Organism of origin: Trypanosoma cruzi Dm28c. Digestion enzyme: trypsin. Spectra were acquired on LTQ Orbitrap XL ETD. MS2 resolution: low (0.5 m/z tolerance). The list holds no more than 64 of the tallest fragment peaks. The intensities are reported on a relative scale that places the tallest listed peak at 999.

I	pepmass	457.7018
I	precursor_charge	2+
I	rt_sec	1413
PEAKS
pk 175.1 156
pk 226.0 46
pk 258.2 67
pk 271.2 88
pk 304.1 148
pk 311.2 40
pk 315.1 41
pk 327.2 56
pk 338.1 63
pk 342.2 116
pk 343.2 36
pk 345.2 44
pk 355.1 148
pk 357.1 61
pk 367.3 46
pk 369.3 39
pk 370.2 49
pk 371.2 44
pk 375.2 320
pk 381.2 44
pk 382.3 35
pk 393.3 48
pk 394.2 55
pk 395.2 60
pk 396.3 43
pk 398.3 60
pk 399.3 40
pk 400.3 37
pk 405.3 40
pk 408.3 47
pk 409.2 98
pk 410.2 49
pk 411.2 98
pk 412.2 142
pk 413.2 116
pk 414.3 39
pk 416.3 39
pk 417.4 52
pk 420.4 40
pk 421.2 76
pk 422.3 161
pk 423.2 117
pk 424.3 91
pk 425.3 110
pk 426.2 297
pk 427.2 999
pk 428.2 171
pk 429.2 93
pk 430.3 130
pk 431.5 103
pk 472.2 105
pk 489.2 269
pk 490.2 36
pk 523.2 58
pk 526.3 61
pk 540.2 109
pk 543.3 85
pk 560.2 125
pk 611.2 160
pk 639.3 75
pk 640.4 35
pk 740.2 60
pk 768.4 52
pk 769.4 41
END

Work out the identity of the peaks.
{"y1+ +R": 175.1, "y2+ +E": 304.1, "y3+ +A": 375.2, "y4+ +N": 489.2, "y5+ +A": 560.2, "y6++ +E": 345.2, "b2+ +[-17.0265]-QN": 226.0, "b3+ +E": 355.1, "b4+ +A": 426.2, "b5+ +N": 540.2, "b6+ +A": 611.2, "b7+ +E": 740.2, "y3-H2O+": 357.1, "y4-NH3+": 472.2, "y5-NH3+": 543.3, "b3-NH3+": 338.1, "b5-NH3+": 523.2, "a3+": 327.2, "y4+ 13C": 490.2}

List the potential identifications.
[-17.0265]-QNEANAER - 99%

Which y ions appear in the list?
y1, y2, y3, y4, y5 and y6.